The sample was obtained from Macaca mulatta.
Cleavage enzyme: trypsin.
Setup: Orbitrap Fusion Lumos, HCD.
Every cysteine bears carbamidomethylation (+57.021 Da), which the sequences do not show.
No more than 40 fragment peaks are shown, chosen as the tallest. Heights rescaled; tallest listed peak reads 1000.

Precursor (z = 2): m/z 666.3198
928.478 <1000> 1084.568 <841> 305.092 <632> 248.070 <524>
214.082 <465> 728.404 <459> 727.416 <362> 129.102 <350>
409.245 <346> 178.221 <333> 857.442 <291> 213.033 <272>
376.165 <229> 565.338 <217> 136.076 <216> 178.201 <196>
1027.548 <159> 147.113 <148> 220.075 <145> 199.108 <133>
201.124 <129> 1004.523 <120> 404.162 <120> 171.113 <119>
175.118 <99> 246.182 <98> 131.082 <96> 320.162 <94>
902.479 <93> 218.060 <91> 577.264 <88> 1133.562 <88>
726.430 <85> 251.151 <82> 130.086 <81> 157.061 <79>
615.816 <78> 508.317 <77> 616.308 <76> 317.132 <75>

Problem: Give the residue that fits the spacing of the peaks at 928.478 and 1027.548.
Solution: Delta = 99.070; match: valine (V) (residue mass 99.068).

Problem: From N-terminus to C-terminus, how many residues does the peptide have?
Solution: Residue count: 12.

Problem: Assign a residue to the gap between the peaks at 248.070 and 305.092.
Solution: The gap is 57.022, which matches glycine (G), residue mass 57.021.

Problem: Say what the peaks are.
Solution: {"147.113": "y1 +K", "246.182": "y2 +V", "409.245": "y3 +Y", "508.317": "y4 +V", "565.338": "y5 +G", "728.404": "y6 +Y", "857.442": "y7 +E", "928.478": "y8 +A", "1027.548": "y9 +V", "1084.568": "y10 +G", "248.070": "b2 +SC", "305.092": "b3 +G", "404.162": "b4 +V", "129.102": "y1-H2O", "130.086": "y1-NH3", "220.075": "a2", "376.165": "a4", "171.113": "internal-VA", "218.060": "internal-CG", "320.162": "internal-YGV", "136.076": "immonium Y"}

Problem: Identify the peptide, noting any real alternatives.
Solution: {"SCGVAEYGVYVK": "secure, 99%"}

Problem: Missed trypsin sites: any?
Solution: None present.

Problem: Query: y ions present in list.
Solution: y1, y2, y3, y4, y5, y6, y7, y8, y9 and y10.